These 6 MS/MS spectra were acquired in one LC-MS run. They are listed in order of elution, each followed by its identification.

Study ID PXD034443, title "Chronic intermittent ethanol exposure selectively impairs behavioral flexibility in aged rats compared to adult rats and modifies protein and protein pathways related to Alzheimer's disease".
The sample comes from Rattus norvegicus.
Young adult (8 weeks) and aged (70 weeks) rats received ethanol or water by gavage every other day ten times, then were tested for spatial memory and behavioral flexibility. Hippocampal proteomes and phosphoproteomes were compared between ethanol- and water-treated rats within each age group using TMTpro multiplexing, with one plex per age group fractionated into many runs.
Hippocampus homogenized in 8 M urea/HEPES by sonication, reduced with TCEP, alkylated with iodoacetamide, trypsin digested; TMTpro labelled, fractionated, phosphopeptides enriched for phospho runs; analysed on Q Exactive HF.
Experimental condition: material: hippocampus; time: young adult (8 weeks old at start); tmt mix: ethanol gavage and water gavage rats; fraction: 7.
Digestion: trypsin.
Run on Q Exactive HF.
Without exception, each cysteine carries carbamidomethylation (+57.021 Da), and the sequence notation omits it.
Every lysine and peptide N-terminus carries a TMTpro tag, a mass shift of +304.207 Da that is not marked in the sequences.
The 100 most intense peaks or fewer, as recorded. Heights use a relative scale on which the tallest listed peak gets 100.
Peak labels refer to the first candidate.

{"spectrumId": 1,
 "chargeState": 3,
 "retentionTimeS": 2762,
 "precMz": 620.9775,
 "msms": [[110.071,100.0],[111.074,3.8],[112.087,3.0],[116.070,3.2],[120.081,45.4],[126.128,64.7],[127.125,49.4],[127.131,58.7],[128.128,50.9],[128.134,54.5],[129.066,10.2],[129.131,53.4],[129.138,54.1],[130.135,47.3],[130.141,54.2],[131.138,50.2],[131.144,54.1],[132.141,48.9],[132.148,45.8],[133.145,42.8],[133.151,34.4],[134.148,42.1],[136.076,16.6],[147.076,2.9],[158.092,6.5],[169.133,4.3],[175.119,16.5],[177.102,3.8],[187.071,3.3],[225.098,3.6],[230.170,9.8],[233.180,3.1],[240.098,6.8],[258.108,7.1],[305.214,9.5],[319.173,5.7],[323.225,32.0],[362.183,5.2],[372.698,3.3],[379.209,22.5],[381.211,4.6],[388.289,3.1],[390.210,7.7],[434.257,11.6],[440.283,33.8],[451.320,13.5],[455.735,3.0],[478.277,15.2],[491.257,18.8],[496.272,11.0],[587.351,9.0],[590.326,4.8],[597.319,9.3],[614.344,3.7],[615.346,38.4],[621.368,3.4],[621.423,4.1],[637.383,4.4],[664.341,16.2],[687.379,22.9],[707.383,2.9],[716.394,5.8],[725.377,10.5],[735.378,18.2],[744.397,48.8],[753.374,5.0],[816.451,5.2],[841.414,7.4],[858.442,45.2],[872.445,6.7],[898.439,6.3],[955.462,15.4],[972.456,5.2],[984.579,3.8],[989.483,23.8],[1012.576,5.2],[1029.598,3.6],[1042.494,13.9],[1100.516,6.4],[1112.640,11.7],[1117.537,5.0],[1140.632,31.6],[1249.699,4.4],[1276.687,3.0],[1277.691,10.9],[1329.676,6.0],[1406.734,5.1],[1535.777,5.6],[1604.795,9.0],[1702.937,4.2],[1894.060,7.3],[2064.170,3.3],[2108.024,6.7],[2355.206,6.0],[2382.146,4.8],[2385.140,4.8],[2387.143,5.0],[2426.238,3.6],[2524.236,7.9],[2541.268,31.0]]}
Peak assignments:
| m/z | ion |
|---|---|
| 175.119 | y1 +R |
| 319.173 | y3 +GS |
| 390.210 | y4 +A |
| 491.257 | y5 +T |
| 590.326 | y6 +V |
| 687.379 | y7 +P |
| 858.442 | y9 +NG |
| 989.483 | y10 +M |
| 615.346 | b2 +FY |
| 872.445 | b4 +EQ |
| 1117.537 | b6 +MN |
| 158.092 | y1-NH3 |
| 841.414 | y9-NH3 |
| 972.456 | y10-NH3 |
| 587.351 | a2 |
| 716.394 | a3 |
| 112.087 | immonium R-NH3 |
| 120.081 | immonium F |
| 136.076 | immonium Y |
| 305.214 | cleaved tag |
| 126.128 | reporter ion |
| 127.125 | reporter ion |
| 127.131 | reporter ion |
| 128.128 | reporter ion |
| 128.134 | reporter ion |
| 129.131 | reporter ion |
| 129.138 | reporter ion |
| 130.135 | reporter ion |
| 130.141 | reporter ion |
| 131.138 | reporter ion |
| 131.144 | reporter ion |
| 132.141 | reporter ion |
| 132.148 | reporter ion |
| 133.145 | reporter ion |
| 133.151 | reporter ion |
| 134.148 | reporter ion |
Possible sequences:
#1 FYEQMNGPVTAGSR, 0.99
PTMs: only the fixed ones

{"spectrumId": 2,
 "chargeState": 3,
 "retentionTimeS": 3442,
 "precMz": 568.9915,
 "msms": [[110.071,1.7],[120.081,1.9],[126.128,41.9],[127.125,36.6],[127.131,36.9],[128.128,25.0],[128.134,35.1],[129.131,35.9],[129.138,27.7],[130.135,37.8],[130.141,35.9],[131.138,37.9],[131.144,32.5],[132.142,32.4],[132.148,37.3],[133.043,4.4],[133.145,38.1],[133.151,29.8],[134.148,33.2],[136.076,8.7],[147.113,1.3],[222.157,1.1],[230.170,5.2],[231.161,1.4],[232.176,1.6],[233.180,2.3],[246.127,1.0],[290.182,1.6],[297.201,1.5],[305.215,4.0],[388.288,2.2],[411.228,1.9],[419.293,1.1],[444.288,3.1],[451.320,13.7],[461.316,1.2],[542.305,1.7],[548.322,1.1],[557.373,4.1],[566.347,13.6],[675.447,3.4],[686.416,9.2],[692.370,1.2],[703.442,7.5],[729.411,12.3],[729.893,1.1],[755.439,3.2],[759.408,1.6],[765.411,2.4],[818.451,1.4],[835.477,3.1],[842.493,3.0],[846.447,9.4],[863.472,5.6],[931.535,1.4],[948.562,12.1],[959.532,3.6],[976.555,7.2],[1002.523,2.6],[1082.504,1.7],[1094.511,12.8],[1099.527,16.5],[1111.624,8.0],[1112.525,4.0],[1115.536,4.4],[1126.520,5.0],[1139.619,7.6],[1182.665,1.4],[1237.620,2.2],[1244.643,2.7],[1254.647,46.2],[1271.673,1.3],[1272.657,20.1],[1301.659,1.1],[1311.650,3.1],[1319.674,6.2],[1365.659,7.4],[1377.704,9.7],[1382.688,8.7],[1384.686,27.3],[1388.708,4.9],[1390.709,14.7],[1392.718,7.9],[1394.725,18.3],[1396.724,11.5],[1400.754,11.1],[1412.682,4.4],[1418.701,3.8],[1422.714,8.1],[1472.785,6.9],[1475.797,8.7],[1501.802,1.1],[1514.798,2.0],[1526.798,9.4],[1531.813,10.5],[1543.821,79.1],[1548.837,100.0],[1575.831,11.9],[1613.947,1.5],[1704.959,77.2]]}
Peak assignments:
| m/z | ion |
|---|---|
| 451.320 | y1 +K |
| 566.347 | y2 +D |
| 729.411 | y3 +Y |
| 842.493 | y4 +L |
| 1002.523 | y5 +C |
| 1244.643 | y7 +LE |
| 461.316 | b1 +R |
| 231.161 | b1^2 |
| 703.442 | b3 +LE |
| 863.472 | b4 +C |
| 976.555 | b5 +L |
| 1139.619 | b6 +Y |
| 1254.647 | b7 +D |
| 557.373 | b2-NH3 |
| 686.416 | b3-NH3 |
| 846.447 | b4-NH3 |
| 959.532 | b5-NH3 |
| 1237.620 | b7-NH3 |
| 675.447 | a3 |
| 835.477 | a4 |
| 948.562 | a5 |
| 1111.624 | a6 |
| 1704.959 | precursor |
| 133.043 | immonium C(cam) |
| 136.076 | immonium Y |
| 305.215 | cleaved tag |
| 126.128 | reporter ion |
| 127.125 | reporter ion |
| 127.131 | reporter ion |
| 128.128 | reporter ion |
| 128.134 | reporter ion |
| 129.131 | reporter ion |
| 129.138 | reporter ion |
| 130.135 | reporter ion |
| 130.141 | reporter ion |
| 131.138 | reporter ion |
| 131.144 | reporter ion |
| 132.142 | reporter ion |
| 132.148 | reporter ion |
| 133.145 | reporter ion |
| 133.151 | reporter ion |
| 134.148 | reporter ion |
Possible sequences:
#1 RLECLYDK, 0.99
PTMs: only the fixed ones

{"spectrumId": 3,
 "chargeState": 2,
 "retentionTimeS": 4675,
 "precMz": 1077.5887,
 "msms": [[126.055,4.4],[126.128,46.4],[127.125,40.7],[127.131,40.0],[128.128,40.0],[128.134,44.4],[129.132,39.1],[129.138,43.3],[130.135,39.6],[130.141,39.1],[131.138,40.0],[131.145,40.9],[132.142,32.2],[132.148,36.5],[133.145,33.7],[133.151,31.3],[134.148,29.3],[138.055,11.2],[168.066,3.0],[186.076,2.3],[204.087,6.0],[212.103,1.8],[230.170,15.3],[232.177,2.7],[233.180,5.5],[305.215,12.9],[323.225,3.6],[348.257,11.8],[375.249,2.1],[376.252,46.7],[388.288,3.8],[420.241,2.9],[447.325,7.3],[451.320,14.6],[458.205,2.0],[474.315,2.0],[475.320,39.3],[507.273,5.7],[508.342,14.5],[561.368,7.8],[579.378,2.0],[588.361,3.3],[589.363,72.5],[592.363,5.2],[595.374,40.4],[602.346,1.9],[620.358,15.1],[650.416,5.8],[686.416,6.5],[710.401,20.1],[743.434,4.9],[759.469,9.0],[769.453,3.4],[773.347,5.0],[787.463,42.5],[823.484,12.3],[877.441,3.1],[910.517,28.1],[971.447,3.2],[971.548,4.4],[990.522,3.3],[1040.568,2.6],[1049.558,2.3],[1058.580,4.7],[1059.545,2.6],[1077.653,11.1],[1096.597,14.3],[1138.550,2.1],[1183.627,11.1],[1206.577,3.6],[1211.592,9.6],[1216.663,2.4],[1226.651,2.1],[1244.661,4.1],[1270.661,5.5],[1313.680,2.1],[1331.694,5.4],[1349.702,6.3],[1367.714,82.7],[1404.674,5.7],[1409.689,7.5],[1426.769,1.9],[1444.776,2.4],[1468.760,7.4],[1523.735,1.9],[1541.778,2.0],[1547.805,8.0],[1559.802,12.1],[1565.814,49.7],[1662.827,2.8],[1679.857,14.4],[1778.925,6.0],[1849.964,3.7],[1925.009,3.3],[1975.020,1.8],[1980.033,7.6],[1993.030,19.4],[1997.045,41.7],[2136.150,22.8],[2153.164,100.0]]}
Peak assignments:
| m/z | ion |
|---|---|
| 451.320 | y1 +K |
| 508.342 | y2 +G |
| 595.374 | y3 +S |
| 710.401 | y4 +D |
| 823.484 | y5 +L |
| 910.517 | y6 +S |
| 1096.597 | y7 +W |
| 1183.627 | y8 +S |
| 1270.661 | y9 +S |
| 1367.714 | y10 +P |
| 1468.760 | y11 +T |
| 1565.814 | y12 +P |
| 1679.857 | y13 +N |
| 1778.925 | y14 +V |
| 376.252 | b1 +A |
| 475.320 | b2 +V |
| 589.363 | b3 +N |
| 686.416 | b4 +P |
| 787.463 | b5 +T |
| 971.548 | b7 +PS |
| 1058.580 | b8 +S |
| 1244.661 | b9 +W |
| 1331.694 | b10 +S |
| 1444.776 | b11 +L |
| 1559.802 | b12 +D |
| 1349.702 | y10-H2O |
| 1547.805 | y12-H2O |
| 1662.827 | y13-NH3 |
| 769.453 | b5-H2O |
| 1040.568 | b8-H2O |
| 1226.651 | b9-H2O |
| 1313.680 | b10-H2O |
| 1426.769 | b11-H2O |
| 348.257 | a1 |
| 447.325 | a2 |
| 561.368 | a3 |
| 759.469 | a5 |
| 1216.663 | a9 |
| 212.103 | internal NP |
| 458.205 | internal PSSW |
| 305.215 | cleaved tag |
| 126.128 | reporter ion |
| 127.125 | reporter ion |
| 127.131 | reporter ion |
| 128.128 | reporter ion |
| 128.134 | reporter ion |
| 129.132 | reporter ion |
| 129.138 | reporter ion |
| 130.135 | reporter ion |
| 130.141 | reporter ion |
| 131.138 | reporter ion |
| 131.145 | reporter ion |
| 132.142 | reporter ion |
| 132.148 | reporter ion |
| 133.145 | reporter ion |
| 133.151 | reporter ion |
| 134.148 | reporter ion |
Possible sequences:
#1 AVNPTPSSWSLDSGK, 0.99
PTMs: only the fixed ones

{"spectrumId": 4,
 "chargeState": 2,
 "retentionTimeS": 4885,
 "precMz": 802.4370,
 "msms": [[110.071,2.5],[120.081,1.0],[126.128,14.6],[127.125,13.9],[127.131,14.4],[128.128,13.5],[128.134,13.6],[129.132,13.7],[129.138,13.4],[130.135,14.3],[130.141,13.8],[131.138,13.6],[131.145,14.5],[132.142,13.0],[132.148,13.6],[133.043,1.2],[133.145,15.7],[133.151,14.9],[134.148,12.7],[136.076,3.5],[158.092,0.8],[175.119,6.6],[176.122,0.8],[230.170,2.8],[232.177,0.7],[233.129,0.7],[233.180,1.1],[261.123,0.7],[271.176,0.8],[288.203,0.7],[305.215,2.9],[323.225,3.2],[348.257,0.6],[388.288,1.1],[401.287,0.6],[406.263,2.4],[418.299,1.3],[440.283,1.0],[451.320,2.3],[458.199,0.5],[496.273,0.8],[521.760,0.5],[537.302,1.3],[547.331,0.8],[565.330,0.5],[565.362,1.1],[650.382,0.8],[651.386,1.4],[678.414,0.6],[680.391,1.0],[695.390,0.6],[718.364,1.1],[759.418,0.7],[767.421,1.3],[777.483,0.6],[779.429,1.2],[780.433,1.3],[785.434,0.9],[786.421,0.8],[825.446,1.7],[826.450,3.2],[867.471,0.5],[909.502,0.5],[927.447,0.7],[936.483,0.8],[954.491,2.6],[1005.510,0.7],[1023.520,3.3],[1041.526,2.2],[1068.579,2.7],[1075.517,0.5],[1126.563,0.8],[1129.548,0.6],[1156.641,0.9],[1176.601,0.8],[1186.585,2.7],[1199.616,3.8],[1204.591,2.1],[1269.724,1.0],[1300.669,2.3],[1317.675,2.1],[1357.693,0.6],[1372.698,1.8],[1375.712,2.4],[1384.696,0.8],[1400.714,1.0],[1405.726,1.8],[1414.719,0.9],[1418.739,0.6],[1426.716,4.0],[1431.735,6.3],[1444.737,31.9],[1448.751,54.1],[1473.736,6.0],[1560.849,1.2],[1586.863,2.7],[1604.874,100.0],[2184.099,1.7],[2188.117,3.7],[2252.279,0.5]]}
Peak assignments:
| m/z | ion |
|---|---|
| 175.119 | y1 +R |
| 288.203 | y2 +I |
| 401.287 | y3 +L |
| 651.386 | y5 +SY |
| 825.446 | y7 +SS |
| 954.491 | y8 +E |
| 406.263 | b1 +T |
| 537.302 | b2 +M |
| 650.382 | b3 +L |
| 779.429 | b4 +E |
| 158.092 | y1-NH3 |
| 271.176 | y2-NH3 |
| 936.483 | y8-H2O |
| 136.076 | immonium Y |
| 305.215 | cleaved tag |
| 126.128 | reporter ion |
| 127.125 | reporter ion |
| 127.131 | reporter ion |
| 128.128 | reporter ion |
| 128.134 | reporter ion |
| 129.132 | reporter ion |
| 129.138 | reporter ion |
| 130.135 | reporter ion |
| 130.141 | reporter ion |
| 131.138 | reporter ion |
| 131.145 | reporter ion |
| 132.142 | reporter ion |
| 132.148 | reporter ion |
| 133.145 | reporter ion |
| 133.151 | reporter ion |
| 134.148 | reporter ion |
| 176.122 | y1 iso1 |
Possible sequences:
#1 TMLESSSYLIR, 0.90
PTMs: only the fixed ones

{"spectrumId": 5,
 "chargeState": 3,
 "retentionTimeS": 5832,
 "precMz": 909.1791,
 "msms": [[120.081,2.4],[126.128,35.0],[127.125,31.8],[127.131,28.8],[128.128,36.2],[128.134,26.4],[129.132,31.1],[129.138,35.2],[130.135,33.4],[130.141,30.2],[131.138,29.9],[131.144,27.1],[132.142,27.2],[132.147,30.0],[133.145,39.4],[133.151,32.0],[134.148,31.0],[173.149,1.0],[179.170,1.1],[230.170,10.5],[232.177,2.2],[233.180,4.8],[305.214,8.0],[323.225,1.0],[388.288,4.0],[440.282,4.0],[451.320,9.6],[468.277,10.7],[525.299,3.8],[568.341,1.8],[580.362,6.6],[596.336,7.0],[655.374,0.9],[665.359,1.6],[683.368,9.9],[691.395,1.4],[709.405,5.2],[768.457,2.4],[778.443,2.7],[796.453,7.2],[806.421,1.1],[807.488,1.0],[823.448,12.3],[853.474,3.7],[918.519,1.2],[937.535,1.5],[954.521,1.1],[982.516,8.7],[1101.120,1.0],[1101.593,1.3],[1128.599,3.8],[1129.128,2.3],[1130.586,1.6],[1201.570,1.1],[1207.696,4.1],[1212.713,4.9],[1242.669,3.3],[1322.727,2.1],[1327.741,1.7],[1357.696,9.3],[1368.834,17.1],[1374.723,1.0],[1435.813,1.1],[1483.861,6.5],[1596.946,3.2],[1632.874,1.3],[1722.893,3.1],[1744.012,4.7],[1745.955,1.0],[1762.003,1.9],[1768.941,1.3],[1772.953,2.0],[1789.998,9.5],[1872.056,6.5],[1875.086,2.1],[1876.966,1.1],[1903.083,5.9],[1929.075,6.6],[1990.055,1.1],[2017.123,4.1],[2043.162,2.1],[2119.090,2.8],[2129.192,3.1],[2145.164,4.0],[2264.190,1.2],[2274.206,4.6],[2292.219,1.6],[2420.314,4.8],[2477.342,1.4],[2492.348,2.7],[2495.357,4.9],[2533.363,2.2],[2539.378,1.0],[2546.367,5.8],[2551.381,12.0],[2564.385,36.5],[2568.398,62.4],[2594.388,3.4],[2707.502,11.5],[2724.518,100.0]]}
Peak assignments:
| m/z | ion |
|---|---|
| 451.320 | y1 +K |
| 580.362 | y2 +E |
| 709.405 | y3 +E |
| 823.448 | y4 +N |
| 1368.834 | y6 +KL |
| 1483.861 | y7 +D |
| 1596.946 | y8 +I |
| 1744.012 | y9 +F |
| 2043.162 | y12 +IGE |
| 1101.120 | y14^2 +AS |
| 468.277 | b1 +Y |
| 525.299 | b2 +G |
| 596.336 | b3 +A |
| 683.368 | b4 +S |
| 796.453 | b5 +I |
| 853.474 | b6 +G |
| 982.516 | b7 +E |
| 1242.669 | b9 +FI |
| 1357.696 | b10 +D |
| 1789.998 | b11 +K |
| 1903.083 | b12 +L |
| 2017.123 | b13 +N |
| 691.395 | y3-H2O |
| 806.421 | y4-NH3 |
| 918.519 | y5-H2O |
| 665.359 | b4-H2O |
| 778.443 | b5-H2O |
| 440.282 | a1 |
| 568.341 | a3 |
| 655.374 | a4 |
| 768.457 | a5 |
| 954.521 | a7 |
| 1762.003 | a11 |
| 1875.086 | a12 |
| 120.081 | immonium F |
| 305.214 | cleaved tag |
| 126.128 | reporter ion |
| 127.125 | reporter ion |
| 127.131 | reporter ion |
| 128.128 | reporter ion |
| 128.134 | reporter ion |
| 129.132 | reporter ion |
| 129.138 | reporter ion |
| 130.135 | reporter ion |
| 130.141 | reporter ion |
| 131.138 | reporter ion |
| 131.144 | reporter ion |
| 132.142 | reporter ion |
| 132.147 | reporter ion |
| 133.145 | reporter ion |
| 133.151 | reporter ion |
| 134.148 | reporter ion |
Possible sequences:
#1 YGASIGEFIDKLNEEK, 0.99
PTMs: only the fixed ones

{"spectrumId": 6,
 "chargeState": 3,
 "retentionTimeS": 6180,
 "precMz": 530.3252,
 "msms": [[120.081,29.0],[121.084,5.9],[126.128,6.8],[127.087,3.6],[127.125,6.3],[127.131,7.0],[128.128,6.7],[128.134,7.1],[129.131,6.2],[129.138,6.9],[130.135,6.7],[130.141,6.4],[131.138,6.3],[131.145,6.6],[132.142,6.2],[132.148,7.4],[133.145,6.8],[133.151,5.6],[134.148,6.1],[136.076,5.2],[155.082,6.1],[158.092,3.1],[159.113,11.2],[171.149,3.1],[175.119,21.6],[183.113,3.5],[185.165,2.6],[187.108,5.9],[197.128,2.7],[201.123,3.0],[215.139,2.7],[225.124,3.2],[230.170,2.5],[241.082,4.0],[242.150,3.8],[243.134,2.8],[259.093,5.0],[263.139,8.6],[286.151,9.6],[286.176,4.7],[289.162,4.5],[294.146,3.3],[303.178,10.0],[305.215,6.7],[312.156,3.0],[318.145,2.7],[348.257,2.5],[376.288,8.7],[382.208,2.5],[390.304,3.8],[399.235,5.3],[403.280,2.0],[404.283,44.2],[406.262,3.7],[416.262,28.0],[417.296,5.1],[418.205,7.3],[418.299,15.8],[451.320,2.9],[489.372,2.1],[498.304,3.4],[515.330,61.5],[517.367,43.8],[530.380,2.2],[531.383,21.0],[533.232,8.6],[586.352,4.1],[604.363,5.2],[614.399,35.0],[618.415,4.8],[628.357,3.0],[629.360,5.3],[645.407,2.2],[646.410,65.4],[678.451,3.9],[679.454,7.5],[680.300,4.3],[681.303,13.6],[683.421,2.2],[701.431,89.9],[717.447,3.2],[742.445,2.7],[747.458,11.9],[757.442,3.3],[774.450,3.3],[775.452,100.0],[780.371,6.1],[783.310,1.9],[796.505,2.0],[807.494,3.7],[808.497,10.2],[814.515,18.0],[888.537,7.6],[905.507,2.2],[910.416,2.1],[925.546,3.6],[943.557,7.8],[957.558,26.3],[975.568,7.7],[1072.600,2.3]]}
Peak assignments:
| m/z | ion |
|---|---|
| 175.119 | y1 +R |
| 303.178 | y2 +Q |
| 416.262 | y3 +L |
| 515.330 | y4 +V |
| 614.399 | y5 +V |
| 701.431 | y6 +S |
| 814.515 | y7 +L |
| 943.557 | y8 +E |
| 1072.600 | y9 +E |
| 404.283 | b1 +V |
| 517.367 | b2 +I |
| 646.410 | b3 +E |
| 775.452 | b4 +E |
| 888.537 | b5 +L |
| 975.568 | b6 +S |
| 158.092 | y1-NH3 |
| 286.151 | y2-NH3 |
| 399.235 | y3-NH3 |
| 498.304 | y4-NH3 |
| 683.421 | y6-H2O |
| 796.505 | y7-H2O |
| 925.546 | y8-H2O |
| 757.442 | b4-H2O |
| 957.558 | b6-H2O |
| 376.288 | a1 |
| 489.372 | a2 |
| 618.415 | a3 |
| 747.458 | a4 |
| 159.113 | internal SV-CO |
| 183.113 | internal LS-H2O |
| 187.108 | internal SV |
| 201.123 | internal LS |
| 215.139 | internal IE-CO |
| 225.124 | internal IE-H2O |
| 241.082 | internal EE-H2O |
| 242.150 | internal LQ |
| 243.134 | internal IE |
| 259.093 | internal EE |
| 286.176 | internal SVV |
| 305.215 | cleaved tag |
| 126.128 | reporter ion |
| 127.125 | reporter ion |
| 127.131 | reporter ion |
| 128.128 | reporter ion |
| 128.134 | reporter ion |
| 129.131 | reporter ion |
| 129.138 | reporter ion |
| 130.135 | reporter ion |
| 130.141 | reporter ion |
| 131.138 | reporter ion |
| 131.145 | reporter ion |
| 132.142 | reporter ion |
| 132.148 | reporter ion |
| 133.145 | reporter ion |
| 133.151 | reporter ion |
| 134.148 | reporter ion |
Possible sequences:
#1 VIEELSVVLQR, 0.99
PTMs: only the fixed ones